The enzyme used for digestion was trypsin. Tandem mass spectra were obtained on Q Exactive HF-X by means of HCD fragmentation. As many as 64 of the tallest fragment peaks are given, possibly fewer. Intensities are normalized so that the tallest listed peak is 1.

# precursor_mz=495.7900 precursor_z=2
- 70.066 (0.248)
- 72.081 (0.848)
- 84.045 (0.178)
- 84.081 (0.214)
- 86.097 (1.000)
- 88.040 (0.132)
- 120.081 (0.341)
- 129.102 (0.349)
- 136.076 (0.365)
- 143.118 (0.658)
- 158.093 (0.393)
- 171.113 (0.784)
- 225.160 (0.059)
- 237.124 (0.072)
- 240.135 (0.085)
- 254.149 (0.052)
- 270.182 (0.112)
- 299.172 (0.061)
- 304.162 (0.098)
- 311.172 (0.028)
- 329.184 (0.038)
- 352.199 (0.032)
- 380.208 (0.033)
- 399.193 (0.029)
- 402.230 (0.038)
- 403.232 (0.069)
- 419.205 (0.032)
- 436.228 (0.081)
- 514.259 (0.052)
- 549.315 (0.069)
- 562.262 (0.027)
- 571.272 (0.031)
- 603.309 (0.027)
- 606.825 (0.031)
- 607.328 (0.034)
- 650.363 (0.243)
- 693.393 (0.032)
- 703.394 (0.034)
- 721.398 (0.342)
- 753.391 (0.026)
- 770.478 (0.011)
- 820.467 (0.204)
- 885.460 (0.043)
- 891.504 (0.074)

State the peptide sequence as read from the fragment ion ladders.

The precursor's neutral mass is 989.565 Da, given m/z 495.7900 and charge 2+.

y series (read from the C-terminus; start 19.018, water plus a proton):
y? 436.228: +417.210 = an unresolved gap
y? 549.315: +113.087 = L/I
y? 650.363: +101.048 = T
y? 721.398: +71.035 = A
y? 820.467: +99.069 = V
y? 891.504: +71.037 = A
Last y ion to MH+: 99.07 = V

Reading from the N-terminal end, the b series starts at a proton (1.007):
b2 171.113: +170.106 = maybe A + V, or G + L/I; order not shown
b3 270.182: +99.069 = V

Combined: VAVATL<gap 417.210>. These steps give only the mass of each gap. L = Leu or Ile.

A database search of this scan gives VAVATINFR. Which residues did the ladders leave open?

NFR accounts for the 417.210 gap (calc. 417.212).
Peptide mass: 989.566 Da (calculated).

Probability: 99%
Identified fragments:
| m/z | ion |
|---|---|
| 72.081 | imm(V) |
| 86.097 | imm(L/I) |
| 120.081 | imm(F) |
| 143.118 | a2+ |
| 158.093 | y1-NH3+ |
| 171.113 | b2+ |
| 270.182 | b3+ |
| 311.172 | TIN-H2O internal |
| 329.184 | TIN internal |
| 352.199 | y6-H2O++ |
| 419.205 | y3-NH3+ |
| 436.228 | y3+ |
| 549.315 | y4+ |
| 650.363 | y5+ |
| 703.394 | y6-H2O+ |
| 721.398 | y6+ |
| 820.467 | y7+ |
| 891.504 | y8+ |